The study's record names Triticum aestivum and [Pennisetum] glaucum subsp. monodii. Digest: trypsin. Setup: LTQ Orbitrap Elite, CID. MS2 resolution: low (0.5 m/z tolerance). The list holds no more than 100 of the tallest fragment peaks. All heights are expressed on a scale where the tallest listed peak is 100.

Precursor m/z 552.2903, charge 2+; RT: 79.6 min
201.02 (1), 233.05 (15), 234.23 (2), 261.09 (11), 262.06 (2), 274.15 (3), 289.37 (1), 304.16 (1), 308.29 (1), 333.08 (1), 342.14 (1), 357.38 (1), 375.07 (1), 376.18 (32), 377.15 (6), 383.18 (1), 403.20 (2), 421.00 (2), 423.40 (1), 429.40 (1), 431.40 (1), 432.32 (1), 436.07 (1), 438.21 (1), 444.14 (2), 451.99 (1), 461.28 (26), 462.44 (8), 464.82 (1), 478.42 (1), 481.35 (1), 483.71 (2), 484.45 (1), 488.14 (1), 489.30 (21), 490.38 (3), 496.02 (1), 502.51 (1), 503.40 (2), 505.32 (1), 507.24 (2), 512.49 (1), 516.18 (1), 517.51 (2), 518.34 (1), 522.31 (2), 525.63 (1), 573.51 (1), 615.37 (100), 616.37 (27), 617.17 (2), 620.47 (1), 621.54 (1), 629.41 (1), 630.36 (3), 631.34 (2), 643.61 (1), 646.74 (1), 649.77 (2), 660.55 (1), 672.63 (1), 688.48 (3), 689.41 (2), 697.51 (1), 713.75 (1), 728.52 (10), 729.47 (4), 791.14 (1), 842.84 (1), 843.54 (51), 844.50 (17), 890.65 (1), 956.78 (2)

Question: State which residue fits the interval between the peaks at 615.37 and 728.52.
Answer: Here the gap is 113.15, a match for leucine or isoleucine (L/I) with its residue mass of 113.08.

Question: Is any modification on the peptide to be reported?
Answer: No, none to report.

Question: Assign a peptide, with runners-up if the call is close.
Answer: FIDIPDEVR, probability 99%

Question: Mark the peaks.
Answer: a2 (233.05) | b2 (261.09) | y2 (274.15) | b3 (376.18) | b3 iso1 (377.15) | y3 (403.20) | a4 (461.28) | b4 (489.30) | b4 iso1 (490.38) | y5 (615.37) | y5 iso1 (616.37) | y6 (728.52) | y6 iso1 (729.47) | y7 (843.54) | y7 iso1 (844.50)

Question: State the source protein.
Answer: tryptophan synthase (CFC21_110355, A0A9R1NDV8, Triticum aestivum), residues 105 to 113 (shared; other genes: 2).